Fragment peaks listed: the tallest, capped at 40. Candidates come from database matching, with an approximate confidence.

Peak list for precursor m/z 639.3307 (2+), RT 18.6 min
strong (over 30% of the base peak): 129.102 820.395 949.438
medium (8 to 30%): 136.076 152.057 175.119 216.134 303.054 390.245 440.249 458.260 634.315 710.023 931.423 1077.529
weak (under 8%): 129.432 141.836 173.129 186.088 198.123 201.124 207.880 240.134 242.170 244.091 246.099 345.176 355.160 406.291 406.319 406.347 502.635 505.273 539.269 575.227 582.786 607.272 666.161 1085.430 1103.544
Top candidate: LSKEWEDSKR
Estimated probability: 99%
Precursor error: +4.4 ppm | Intensity explained: 55% | Source protein: Chromogranin-A (CHGA, P10645) | Protein's organism: Homo sapiens | Observed mass: 1276.647 Da
Labelled peaks: 175.119 y1+; 390.245 y3+; 505.273 y4+; 634.315 y5+; 820.395 y6+; 949.438 y7+; 1077.529 y8+; 539.269 y8++; 582.786 y9++; 201.124 b2+; 458.260 b4+; 1103.544 b9+; 931.423 y7-H2O+; 440.249 b4-H2O+; 173.129 a2+; 198.123 int SK-H2O; 216.134 int SK; 345.176 int SKE

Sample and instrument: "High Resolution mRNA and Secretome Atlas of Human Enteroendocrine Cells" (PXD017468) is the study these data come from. The sample is from Homo sapiens. Recorded for this sample: material: organoid conditioned medium; treatment: forskolin; dose: 10 µM; time: 24 h secretion after 5 days differentiation; extract: 10 kDa filtrate, endogenous peptides. For digestion, trypsin was used. Acquisition details: instrument Q Exactive HF, fragmentation HCD.